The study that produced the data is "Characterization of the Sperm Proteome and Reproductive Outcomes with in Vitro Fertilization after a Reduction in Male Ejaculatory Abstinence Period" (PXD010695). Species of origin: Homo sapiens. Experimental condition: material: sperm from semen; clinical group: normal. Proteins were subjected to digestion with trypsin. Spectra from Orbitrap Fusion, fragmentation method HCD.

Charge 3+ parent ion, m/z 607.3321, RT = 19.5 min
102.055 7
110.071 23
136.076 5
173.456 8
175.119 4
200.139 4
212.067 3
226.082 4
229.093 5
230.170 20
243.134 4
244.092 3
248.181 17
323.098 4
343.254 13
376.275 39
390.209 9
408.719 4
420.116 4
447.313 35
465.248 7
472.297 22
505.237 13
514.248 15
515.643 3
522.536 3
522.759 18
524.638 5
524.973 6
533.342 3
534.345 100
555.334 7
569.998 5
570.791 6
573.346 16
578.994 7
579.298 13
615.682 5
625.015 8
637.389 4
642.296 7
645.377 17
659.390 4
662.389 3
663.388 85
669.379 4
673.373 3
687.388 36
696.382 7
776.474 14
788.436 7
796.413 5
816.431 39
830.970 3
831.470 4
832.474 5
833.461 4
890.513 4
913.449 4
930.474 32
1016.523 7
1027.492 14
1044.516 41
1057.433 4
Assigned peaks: [(376.275, "y1"), (447.313, "y2"), (534.345, "y3"), (663.388, "y4"), (776.474, "y5"), (890.513, "y6"), (343.254, "b1"), (472.297, "b2"), (573.346, "b3"), (687.388, "b4"), (816.431, "b5"), (930.474, "b6"), (1044.516, "b7"), (645.377, "y4-H2O"), (555.334, "b3-H2O"), (669.379, "b4-H2O"), (913.449, "b6-NH3"), (1027.492, "b7-NH3"), (659.390, "a4"), (788.436, "a5"), (1016.523, "a7"), (226.082, "internal-NE-H2O"), (229.093, "internal-NN"), (243.134, "internal-LE"), (244.092, "internal-NE"), (102.055, "immonium E"), (230.170, "intact tag")]
Rank 1: (tmt)-IETNENNLESAK(tmt) - 99%
Formula: C71[13C]8H132N18[15N]2O28; Intensity explained: 70%; Bonds covered: 11 of 11; Protein: Cytoskeleton-associated protein 4 (CKAP4, Q07065); Position in protein: 567-578; Residues the ladder does not order: none